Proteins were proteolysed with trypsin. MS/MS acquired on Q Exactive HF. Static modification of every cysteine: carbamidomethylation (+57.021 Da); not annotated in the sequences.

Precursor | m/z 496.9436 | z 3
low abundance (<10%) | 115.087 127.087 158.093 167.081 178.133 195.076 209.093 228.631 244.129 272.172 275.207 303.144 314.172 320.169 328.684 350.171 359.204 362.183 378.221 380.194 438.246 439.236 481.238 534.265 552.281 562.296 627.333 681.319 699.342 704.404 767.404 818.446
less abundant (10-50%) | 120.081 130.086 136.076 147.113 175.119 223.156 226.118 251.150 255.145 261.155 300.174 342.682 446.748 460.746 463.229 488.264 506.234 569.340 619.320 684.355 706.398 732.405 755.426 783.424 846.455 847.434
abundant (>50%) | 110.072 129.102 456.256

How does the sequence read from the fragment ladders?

The neutral mass of the precursor (m/z 496.9436, 3+) is 1487.809 Da.

y ladder, starting at 19.018 for water plus a proton, read from the C-terminus:
y1 175.119: +156.101 = R
y2 272.172: +97.053 = P
y3 359.204: +87.032 = S
y4 456.256: +97.052 = P
y5 569.340: +113.084 = L/I
y6 706.398: +137.058 = H
Beyond the last y ion, up to the whole peptide (MH+): 782.42 = a gap that this step does not resolve

b ions, from the N-terminus, starting at a proton (1.007):
b 627.333: +626.326 = a gap that this step does not resolve
b 684.355: +57.022 = G
b 783.424: +99.069 = V

Together the steps give [626.326 Da]GVHLPSPR, with each open stretch written as its mass. I and L are not distinguished.

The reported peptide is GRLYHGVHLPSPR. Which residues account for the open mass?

626.326 = GRLYH (calculated 626.329)
Peptide mass: 1487.811 Da (calculated).

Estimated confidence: very high
Interpreted peaks: immonium H = 110.072, immonium Y = 136.076, y1-NH3 = 158.093, y1 = 175.119, y4++ = 228.631, y2-NH3 = 255.145, y2 = 272.172, b5++ = 314.172, b6++ = 342.682, y3 = 359.204, y4-H2O = 438.246, y4 = 456.256, b8++ = 460.746, y5 = 569.340, b5 = 627.333, b6 = 684.355, y6 = 706.398, a7 = 755.426, b7 = 783.424